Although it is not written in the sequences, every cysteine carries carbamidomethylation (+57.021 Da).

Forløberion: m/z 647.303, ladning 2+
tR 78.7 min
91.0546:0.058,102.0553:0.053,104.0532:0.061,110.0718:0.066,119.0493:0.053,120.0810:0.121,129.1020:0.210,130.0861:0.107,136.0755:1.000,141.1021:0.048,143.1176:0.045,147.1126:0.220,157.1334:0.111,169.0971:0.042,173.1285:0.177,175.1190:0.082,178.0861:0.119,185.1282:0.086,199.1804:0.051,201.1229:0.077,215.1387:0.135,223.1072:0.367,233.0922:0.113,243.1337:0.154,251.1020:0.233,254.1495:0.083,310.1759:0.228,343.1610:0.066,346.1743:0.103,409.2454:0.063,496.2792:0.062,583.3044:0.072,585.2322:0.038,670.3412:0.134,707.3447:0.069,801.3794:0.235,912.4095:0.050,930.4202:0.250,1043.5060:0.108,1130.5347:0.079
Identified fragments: Imm-Y (136.0755); a2 (223.1072); y8 (930.4202); y7 (801.3794); b2 (251.1020); y2 (310.1759); y1 (147.1126); y1-18 (129.1020); internal SI-28 (173.1285); internal IE (243.1337); internal IE-28 (215.1387); y6 (670.3412); b2-18 (233.0922); y9 (1043.5060); y1-17 (130.0861); b3-18 (346.1743); y10 (1130.5347); internal SI (201.1229); y5 (583.3044); y3 (409.2454); y4 (496.2792); Imm-M (104.0532); Imm-E (102.0553); y8-18 (912.4095)
What it could be:
  YSIEMSSSVYK 99%
Modifications: none
Calculated monoisotopic mass: 1292.5959 Da
Share of listed intensity explained: 79%
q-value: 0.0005
Precursor neutral mass: 1292.591 Da
Residues whose order the peaks leave open: none

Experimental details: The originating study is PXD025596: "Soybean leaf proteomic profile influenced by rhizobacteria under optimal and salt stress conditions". Sample source (organism): Glycine max. Conditions of this sample: material: leaf; setting: growth chamber, vermiculite; time: 28 days after planting. Enzymatic digestion was performed using trypsin. Acquisition instrument: Q Exactive HF.